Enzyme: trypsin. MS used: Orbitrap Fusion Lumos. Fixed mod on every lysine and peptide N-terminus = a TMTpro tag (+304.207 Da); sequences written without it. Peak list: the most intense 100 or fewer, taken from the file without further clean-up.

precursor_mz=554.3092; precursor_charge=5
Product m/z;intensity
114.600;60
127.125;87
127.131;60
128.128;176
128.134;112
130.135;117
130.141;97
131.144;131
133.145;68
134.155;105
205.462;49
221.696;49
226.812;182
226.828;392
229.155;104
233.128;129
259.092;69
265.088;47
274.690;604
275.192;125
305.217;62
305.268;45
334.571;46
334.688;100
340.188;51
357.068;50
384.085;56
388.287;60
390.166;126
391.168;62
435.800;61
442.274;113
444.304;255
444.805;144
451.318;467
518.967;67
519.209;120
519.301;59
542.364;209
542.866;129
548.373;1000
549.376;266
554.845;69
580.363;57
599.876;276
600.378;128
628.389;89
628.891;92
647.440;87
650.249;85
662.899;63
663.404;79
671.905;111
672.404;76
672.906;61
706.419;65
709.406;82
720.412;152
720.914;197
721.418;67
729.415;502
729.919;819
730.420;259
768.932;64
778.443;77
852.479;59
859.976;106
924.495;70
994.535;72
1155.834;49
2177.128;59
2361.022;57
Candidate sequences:
  RLVITPVDGSDPYEEMIPK (prob. 90%)
Molecular formula: C112[13C]14H205N25[15N]4O37S
Calculated mass: 2766.5123 Da
Intensity explained: 75%
Bond coverage: 8 of 18
Peak annotations: 451.32 is y1 +K | 548.37 is y2 +P | 274.69 is y2 2+ | 444.30 is b5 2+ | 542.36 is b7 2+ +PV | 599.88 is b8 2+ +D | 628.39 is b9 2+ +G | 671.91 is b10 2+ +S | 729.42 is b11 2+ +D | 662.90 is b10-H2O 2+ | 720.41 is b11-H2O 2+ | 768.93 is b12-H2O 2+ | 259.09 is internal-EE | 390.17 is internal-PYE | 519.21 is internal-PYEE | 650.25 is internal-PYEEM | 305.22 is cleaved tag | 127.13 is reporter ion | 127.13 is reporter ion | 128.13 is reporter ion | 128.13 is reporter ion | 130.14 is reporter ion | 130.14 is reporter ion | 131.14 is reporter ion | 133.15 is reporter ion | 134.16 is reporter ion | 275.19 is y2 2+ M+1 | 391.17 is internal-PYE M+1 | 444.81 is b5 2+ M+1 | 542.87 is b7 2+ M+1 | 549.38 is y2 M+1 | 600.38 is b8 2+ M+1 | 628.89 is b9 2+ M+1 | 663.40 is b10-H2O 2+ M+1 | 672.40 is b10 2+ M+1 | 672.91 is b10 2+ M+2 | 720.91 is b11-H2O 2+ M+1 | 721.42 is b11-H2O 2+ M+2 | 729.92 is b11 2+ M+1 | 730.42 is b11 2+ M+2